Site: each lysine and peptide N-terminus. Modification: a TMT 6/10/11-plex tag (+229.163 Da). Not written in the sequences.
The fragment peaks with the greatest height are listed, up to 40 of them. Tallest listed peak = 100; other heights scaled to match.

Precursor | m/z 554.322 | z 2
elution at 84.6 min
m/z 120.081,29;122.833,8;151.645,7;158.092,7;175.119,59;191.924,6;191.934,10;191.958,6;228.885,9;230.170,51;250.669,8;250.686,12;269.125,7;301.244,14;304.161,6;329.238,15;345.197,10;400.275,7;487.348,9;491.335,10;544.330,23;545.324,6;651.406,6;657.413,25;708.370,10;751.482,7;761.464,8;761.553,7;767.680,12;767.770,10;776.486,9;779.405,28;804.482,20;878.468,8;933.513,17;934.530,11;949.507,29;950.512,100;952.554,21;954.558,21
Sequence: VAGSLFER (0.99)
Share of listed intensity explained: 45%
Bond coverage: 6 of 7
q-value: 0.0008
Measured neutral mass: 1106.629 Da
Fragment ions:
m/z 120.081,29 "imm(F)";122.833,8 "unknown";151.645,7 "unknown";158.092,7 "y1-NH3";175.119,59 "y1";191.924,6 "unknown";191.934,10 "unknown";191.958,6 "unknown";228.885,9 "unknown";230.170,51 "intact tag";250.669,8 "unknown";250.686,12 "unknown";269.125,7 "unknown";301.244,14 "a1";304.161,6 "y2";329.238,15 "b1";345.197,10 "unknown";400.275,7 "b2";487.348,9 "unknown";491.335,10 "unknown";544.330,23 "b4";545.324,6 "unknown";651.406,6 "unknown";657.413,25 "b5";708.370,10 "y6";751.482,7 "unknown";761.464,8 "unknown";761.553,7 "unknown";767.680,12 "unknown";767.770,10 "unknown";776.486,9 "a6";779.405,28 "y7";804.482,20 "b6";878.468,8 "unknown";933.513,17 "unknown";934.530,11 "unknown";949.507,29 "unknown";950.512,100 "unknown";952.554,21 "unknown";954.558,21 "unknown"

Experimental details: The sample material stems from Lacticaseibacillus rhamnosus. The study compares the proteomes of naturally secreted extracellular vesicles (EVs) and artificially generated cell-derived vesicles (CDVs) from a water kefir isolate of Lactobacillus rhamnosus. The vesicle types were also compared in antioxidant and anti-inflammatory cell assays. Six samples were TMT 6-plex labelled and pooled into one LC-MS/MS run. Sample conditions: strain: BS-Pro-8 (KCTC 15876BP); material: bacterial vesicles (extracellular vesicles and cell-derived vesicles, pooled); method: TMT 6-plex, nano-LC C18, Orbitrap Exploris 480; tmt channels: extracellular vesicles and cell-derived vesicles. Protease: trypsin. Method used for fragmentation: HCD.